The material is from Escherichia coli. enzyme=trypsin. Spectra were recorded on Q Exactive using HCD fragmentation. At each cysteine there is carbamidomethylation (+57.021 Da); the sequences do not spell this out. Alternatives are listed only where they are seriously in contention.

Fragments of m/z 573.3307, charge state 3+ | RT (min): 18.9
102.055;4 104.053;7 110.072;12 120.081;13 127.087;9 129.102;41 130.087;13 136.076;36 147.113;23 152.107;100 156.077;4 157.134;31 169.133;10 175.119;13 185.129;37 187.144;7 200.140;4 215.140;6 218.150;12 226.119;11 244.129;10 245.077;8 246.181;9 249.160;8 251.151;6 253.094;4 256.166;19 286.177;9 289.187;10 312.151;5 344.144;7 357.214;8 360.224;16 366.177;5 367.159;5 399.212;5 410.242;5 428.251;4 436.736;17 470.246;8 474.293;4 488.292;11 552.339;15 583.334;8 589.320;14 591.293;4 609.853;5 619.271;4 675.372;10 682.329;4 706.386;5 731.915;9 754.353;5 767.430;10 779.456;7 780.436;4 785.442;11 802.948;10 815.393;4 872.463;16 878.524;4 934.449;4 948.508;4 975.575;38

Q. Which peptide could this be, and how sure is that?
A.
1) IAALMDKPVK[Crotonyl]LASHR (firm)

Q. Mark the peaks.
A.
- 975.575: y8
- 185.129: b2
- 157.134: a2
- 256.166: b3
- 552.339: y9²⁺
- 175.119: y1
- 110.072: immonium H
- 488.292: y8²⁺
- 767.430: y13²⁺
- 675.372: y11²⁺
- 802.948: y14²⁺
- 731.915: y12²⁺
- 470.246: y4
- 583.334: y5
- 779.456: y6
- 104.053: immonium M
- 609.853: y10²⁺
- 399.212: y3
- 878.524: y7

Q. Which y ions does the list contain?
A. y1, y3, y4, y5, y6, y7, y8, y9, y10, y11, y12, y13 and y14.